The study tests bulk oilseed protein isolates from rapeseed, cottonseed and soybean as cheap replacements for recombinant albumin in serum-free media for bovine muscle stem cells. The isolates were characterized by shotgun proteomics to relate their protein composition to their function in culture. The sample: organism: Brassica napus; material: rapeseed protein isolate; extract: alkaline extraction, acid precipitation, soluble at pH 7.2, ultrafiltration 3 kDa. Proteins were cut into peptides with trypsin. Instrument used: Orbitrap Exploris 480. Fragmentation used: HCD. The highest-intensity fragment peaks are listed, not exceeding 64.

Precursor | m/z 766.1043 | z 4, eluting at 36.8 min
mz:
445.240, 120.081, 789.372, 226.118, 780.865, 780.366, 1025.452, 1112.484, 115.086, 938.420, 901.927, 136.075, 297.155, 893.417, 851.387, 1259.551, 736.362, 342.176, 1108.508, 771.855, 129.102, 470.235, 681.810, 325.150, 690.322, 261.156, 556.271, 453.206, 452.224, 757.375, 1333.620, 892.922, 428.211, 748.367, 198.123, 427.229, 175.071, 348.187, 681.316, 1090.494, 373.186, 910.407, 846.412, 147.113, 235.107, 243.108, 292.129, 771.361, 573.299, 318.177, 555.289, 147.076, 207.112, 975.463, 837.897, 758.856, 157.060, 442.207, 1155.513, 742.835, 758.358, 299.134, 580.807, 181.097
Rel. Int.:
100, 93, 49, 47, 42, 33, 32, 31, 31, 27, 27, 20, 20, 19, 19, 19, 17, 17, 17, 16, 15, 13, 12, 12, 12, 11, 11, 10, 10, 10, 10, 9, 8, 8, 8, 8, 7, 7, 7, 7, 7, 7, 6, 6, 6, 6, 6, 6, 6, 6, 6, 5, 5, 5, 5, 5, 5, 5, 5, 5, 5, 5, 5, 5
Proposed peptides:
1) QGGVQPGKEHVM(ox)DPTPQFSSSDYQPSNK (confidence 98%)
Mods: oxidation on M12 | Calculated mass: 3060.3883 Da | Mass error: -0.1 ppm | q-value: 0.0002 | Measured neutral mass: 3060.388 Da
Fragment annotation:
120.08 → imm F
129.10 → y1-H2O
136.08 → imm Y
147.08 → SS-CO internal
147.11 → y1
157.06 → SS-H2O internal
175.07 → SS internal
198.12 → QP-CO internal
207.11 → FS-CO internal
226.12 → QP internal
235.11 → FS internal
243.11 → b3
261.16 → y2
292.13 → YQ internal
299.13 → PSN internal
325.15 → b4-NH3
342.18 → b4
348.19 → y3
373.19 → PQF internal
427.23 → y4-H2O
428.21 → y4-NH3
445.24 → y4
452.22 → b5-H2O
453.21 → b5-NH3
470.24 → b5
555.29 → y5-H2O
556.27 → y5-NH3
573.30 → y5
681.32 → b13-H2O^2
681.81 → b13-NH3^2
690.32 → b13^2
736.36 → y6
742.84 → y13^2
780.37 → b15-H2O^2
780.87 → b15-NH3^2
789.37 → b15^2
837.90 → b16^2
851.39 → y7
892.92 → b17-H2O^2
893.42 → b17-NH3^2
901.93 → b17^2
938.42 → y8
975.46 → b18^2
1025.45 → y9
1112.48 → y10
1259.55 → y11